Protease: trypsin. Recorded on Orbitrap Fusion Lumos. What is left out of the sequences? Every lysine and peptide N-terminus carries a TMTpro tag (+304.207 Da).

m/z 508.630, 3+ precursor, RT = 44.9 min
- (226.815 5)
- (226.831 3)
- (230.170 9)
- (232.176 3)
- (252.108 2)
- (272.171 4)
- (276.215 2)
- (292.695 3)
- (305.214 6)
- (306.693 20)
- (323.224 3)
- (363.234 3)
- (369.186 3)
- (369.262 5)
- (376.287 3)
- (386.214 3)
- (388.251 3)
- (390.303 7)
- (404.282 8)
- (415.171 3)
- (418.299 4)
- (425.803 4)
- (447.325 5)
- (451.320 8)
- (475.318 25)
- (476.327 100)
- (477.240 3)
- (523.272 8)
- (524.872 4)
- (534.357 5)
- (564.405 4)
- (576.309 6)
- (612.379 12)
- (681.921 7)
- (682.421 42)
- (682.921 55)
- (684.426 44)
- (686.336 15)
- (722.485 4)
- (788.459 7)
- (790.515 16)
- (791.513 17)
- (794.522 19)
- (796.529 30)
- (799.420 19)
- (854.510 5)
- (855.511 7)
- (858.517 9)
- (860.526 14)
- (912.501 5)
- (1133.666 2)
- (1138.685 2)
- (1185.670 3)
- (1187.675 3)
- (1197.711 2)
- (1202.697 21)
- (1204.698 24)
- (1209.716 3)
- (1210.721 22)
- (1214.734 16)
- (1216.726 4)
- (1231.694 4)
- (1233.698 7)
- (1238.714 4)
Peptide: VAHILYHNPR [0.99]
Molecular formula: C64[13C]7H111N19[15N]2O16; Backbone bonds with an ion: 8 of 9
Assignments: b2 475.318 | b3^2 306.693 | y6 799.420 | y5 686.336 | b3 612.379 | b1 404.282 | y4 523.272 | intact tag 305.214 | a2 447.325 | y7 912.501 | y2 272.171 | y3 386.214 | b4^2 363.234 | y3-NH3 369.186 | a1 376.287